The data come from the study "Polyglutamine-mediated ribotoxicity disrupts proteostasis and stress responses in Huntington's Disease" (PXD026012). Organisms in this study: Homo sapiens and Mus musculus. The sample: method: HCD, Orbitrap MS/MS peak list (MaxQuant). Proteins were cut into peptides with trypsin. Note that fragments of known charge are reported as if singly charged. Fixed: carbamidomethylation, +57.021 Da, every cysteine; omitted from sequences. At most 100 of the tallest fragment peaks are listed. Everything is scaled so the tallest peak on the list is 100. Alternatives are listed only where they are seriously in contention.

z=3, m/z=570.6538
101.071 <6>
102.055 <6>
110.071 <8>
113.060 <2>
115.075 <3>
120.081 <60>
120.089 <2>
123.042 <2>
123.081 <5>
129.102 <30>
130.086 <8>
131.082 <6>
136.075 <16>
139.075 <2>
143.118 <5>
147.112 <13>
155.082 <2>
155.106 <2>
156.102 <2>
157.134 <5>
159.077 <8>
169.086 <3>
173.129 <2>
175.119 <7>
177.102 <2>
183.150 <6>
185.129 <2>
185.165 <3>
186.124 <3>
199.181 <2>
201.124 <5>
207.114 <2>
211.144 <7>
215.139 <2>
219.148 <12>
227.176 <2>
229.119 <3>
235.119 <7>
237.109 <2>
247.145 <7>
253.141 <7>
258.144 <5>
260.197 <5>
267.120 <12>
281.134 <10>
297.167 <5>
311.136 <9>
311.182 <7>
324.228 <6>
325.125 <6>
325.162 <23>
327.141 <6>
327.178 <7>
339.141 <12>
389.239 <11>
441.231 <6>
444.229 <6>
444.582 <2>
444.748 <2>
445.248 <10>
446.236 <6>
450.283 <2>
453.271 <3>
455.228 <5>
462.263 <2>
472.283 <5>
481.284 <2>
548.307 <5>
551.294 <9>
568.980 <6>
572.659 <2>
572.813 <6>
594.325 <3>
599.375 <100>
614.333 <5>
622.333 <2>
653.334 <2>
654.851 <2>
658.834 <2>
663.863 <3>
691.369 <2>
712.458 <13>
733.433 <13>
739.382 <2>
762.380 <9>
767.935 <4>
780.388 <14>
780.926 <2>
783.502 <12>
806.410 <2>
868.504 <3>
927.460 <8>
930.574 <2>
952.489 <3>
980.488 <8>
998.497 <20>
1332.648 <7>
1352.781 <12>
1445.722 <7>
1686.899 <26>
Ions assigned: 102.055 imm. E, 120.081 imm. F, 129.102 y1-H2O, 130.086 y1-NH3, 131.082 a2, 147.112 y1, 157.134 int. AI-CO, 159.077 b2, 183.150 int. IP-CO, 185.129 int. AI, 186.124 int. GK, 199.181 int. LI-CO, 211.144 int. IP, 227.176 int. LI, 258.144 y2-H2O, 324.228 int. IPL, 389.239 y3, 445.248 b5, 453.271 int. PLIE, 455.228 b9-H2O++, 599.375 y5, 712.458 y6, 762.380 b8-H2O, 767.935 y14-NH3++, 780.388 b8, 783.502 y7, 927.460 b9, 930.574 y8, 980.488 b10-H2O, 998.497 b10
Best hit: TGTGKTFSFAIPLIEK
Match probability: 99%
Modified residues: none; Calculated mass: 1708.9400 Da; Error: -0.2 ppm; Matched intensity: 50%; Cleavages seen: 8 of 15; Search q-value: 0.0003